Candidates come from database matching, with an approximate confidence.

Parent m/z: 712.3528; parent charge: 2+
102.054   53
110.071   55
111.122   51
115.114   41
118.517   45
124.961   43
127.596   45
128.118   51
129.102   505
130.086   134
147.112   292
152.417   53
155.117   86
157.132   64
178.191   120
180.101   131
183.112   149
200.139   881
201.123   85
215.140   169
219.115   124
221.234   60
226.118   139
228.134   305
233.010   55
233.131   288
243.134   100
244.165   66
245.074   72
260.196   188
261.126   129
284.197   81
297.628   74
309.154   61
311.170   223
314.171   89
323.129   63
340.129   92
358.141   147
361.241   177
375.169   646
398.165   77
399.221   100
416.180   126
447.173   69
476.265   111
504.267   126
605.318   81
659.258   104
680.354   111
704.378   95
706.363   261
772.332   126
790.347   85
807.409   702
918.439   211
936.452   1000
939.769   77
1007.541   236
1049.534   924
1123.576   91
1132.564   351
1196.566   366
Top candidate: NLM[Oxidation]IETTEDTIK, almost certain
PTMs: oxidation on M3
Elemental formula: C59H102N14O24S
Calculated mass: 1422.6912 Da
Precursor mass error: -0.1 ppm
Share of listed intensity explained: 73%
Bond coverage: 10 of 11
Neutral mass: 1422.691 Da
Order taken from the database: N1-L2
Peak annotations: 147.112: y1 | 260.196: y2 | 361.241: y3 | 476.265: y4 | 605.318: y5 | 706.363: y6 | 807.409: y7 | 936.452: y8 | 1049.534: y9 | 1196.566: y10 | 228.134: b2 | 375.169: b3 | 129.102: y1-18 | 130.086: y1-17 | 918.439: y8-18 | 1132.564: y10-64 | 311.170: b3-64 | 358.141: b3-17 | 200.139: a2 | 680.354: p-64^2 | 215.140: internal-TI | 233.131: internal-LM[Oxidation]-28 | 243.134: internal-IE | 245.074: internal-ED | 261.126: internal-LM[Oxidation] | 447.173: internal-TTED | 102.054: Imm-E

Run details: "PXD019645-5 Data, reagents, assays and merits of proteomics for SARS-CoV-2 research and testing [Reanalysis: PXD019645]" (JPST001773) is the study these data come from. The protease used was trypsin. Run on Orbitrap Fusion Lumos.